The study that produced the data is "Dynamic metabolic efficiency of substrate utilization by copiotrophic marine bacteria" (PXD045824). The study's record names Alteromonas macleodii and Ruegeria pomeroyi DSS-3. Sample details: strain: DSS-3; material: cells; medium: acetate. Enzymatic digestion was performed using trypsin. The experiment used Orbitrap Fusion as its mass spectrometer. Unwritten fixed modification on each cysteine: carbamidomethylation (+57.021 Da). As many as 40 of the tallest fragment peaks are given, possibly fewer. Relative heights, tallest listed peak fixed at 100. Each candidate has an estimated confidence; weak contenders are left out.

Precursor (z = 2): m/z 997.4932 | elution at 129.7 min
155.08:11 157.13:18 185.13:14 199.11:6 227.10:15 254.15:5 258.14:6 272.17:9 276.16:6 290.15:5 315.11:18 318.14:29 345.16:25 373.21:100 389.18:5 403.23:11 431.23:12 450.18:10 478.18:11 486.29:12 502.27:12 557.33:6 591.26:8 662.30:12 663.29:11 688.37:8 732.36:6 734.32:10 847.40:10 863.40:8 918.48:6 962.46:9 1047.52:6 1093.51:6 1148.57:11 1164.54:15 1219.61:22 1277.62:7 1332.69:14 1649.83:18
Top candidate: AICPGYIATEMVMAIPEK (near certain, 99%)
PTMs: only the fixed ones
Formula: C88H144N20O26S3
Error: -0.2 ppm
Matched intensity: 75%
Cleavages seen: 12 of 17
Neutral mass: 1992.972 Da
Cleavage: one end was not made by the enzyme
Order taken from the database: A1-I2, P4-Y6, M11-V12, E17-K18
Matched peaks: y2 (276.16), y3 (373.21), y4 (486.29), y5 (557.33), y6 (688.37), y8 (918.48), y9 (1047.52), y10 (1148.57), y11 (1219.61), y12 (1332.69), y15 (1649.83), b2 (185.13), b3 (345.16), b6 (662.30), y2-H2O (258.14), a2 (157.13), internal PG (155.08), internal PE-CO (199.11), internal PE (227.10), internal CPG (315.11), internal PGY (318.14), internal PGYI (431.23), internal CPGY (478.18), internal PGYIA (502.27)